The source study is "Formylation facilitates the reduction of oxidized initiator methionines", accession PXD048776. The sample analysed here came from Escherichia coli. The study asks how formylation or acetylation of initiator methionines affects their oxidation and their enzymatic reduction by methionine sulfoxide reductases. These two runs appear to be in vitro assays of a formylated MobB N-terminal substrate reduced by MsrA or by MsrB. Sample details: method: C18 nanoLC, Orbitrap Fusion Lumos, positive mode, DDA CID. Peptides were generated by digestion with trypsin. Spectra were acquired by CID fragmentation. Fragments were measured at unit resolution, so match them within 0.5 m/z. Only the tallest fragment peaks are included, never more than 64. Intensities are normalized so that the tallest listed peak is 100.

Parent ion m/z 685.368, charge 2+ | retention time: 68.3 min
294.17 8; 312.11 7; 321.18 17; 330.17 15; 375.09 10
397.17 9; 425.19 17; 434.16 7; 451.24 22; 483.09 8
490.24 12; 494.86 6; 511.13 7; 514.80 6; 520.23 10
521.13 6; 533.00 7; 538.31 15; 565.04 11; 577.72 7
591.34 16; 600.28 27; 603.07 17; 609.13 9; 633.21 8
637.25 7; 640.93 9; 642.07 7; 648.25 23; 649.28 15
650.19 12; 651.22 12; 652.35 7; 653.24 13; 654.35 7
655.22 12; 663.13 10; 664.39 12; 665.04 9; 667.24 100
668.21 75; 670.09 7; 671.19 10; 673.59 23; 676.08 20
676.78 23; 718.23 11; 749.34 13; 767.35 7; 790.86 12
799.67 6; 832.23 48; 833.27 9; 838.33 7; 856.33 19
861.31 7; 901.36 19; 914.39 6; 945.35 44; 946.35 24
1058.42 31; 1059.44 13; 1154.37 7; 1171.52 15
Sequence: PTIIINDLDAER
Confidence: 99%
Theoretical neutral mass: 1368.7249 Da
Share of listed intensity explained: 34%
Bond coverage: 9 of 11
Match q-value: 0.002
Protein match: Regulator of nucleoside diphosphate kinase (rnk, P0AFW6)
Neutral mass: 1368.721 Da
Order not shown by the fragments: A10-R12
What each peak is: {"294.17": "b3-H2O+", "312.11": "b3+", "375.09": "y3+", "397.17": "a4+", "425.19": "b4+", "490.24": "y4+", "520.23": "b5-H2O+", "538.31": "b5+", "603.07": "y5+", "637.25": "y11++", "652.35": "b6+", "718.23": "y6+", "749.34": "b7-H2O+", "767.35": "b7+", "832.23": "y7+", "833.27": "y7+ iso1", "945.35": "y8+", "946.35": "y8+ iso1", "1058.42": "y9+", "1059.44": "y9+ iso1", "1171.52": "y10+"}